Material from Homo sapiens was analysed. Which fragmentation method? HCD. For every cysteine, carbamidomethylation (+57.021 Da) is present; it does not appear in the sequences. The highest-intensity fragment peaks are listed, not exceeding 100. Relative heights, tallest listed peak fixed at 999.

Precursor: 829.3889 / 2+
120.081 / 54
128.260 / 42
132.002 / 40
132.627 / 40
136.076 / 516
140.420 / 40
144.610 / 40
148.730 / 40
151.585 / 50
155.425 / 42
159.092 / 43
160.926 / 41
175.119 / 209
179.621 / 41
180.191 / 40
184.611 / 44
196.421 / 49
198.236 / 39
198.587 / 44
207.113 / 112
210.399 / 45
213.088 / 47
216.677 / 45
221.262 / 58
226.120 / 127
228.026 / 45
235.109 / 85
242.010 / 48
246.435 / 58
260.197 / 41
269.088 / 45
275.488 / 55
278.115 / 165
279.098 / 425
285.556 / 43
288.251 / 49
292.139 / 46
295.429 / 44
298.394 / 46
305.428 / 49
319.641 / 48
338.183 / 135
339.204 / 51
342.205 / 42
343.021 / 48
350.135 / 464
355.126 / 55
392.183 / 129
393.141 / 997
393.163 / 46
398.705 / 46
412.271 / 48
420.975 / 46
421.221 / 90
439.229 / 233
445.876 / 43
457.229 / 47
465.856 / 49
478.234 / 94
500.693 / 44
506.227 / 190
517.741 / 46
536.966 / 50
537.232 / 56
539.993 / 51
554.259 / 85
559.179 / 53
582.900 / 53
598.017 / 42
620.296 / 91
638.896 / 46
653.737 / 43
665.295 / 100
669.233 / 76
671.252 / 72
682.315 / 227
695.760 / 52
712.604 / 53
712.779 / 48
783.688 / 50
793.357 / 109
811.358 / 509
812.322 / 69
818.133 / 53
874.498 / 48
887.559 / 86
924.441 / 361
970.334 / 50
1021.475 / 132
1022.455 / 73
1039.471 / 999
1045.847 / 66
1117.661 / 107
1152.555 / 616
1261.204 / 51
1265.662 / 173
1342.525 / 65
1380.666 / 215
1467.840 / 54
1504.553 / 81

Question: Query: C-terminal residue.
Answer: Arginine, R.

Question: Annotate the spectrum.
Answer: 136.076 [imm(Y)]; 175.119 [y1]; 278.115 [b2]; 279.098 [int(YD)]; 338.183 [y2]; 342.205 [int(DLL)]; 392.183 [int(YDL)]; 393.141 [b3]; 421.221 [y3-H2O]; 439.229 [y3]; 457.229 [int(DLLD)]; 478.234 [a4]; 506.227 [b4]; 537.232 [y4-NH3]; 554.259 [y4]; 665.295 [y5-NH3]; 682.315 [y5]; 793.357 [y6-H2O]; 811.358 [y6]; 924.441 [y7]; 1022.455 [y8-NH3]; 1039.471 [y8]; 1152.555 [y9]; 1380.666 [y11]

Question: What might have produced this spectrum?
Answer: [Carbamyl]-AYDLLDIEQDTYR
How sure: 0.99

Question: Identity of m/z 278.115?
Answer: That's b2 at m/z 278.115, in other words the first 2 residues (AY), charge 1+.

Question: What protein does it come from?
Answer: Syntaxin-binding protein 2 (STXBP2, Q15833), residues 253 to 265.

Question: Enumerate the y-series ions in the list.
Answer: y1, y2, y3, y4, y5, y6, y7, y8, y9 and y11.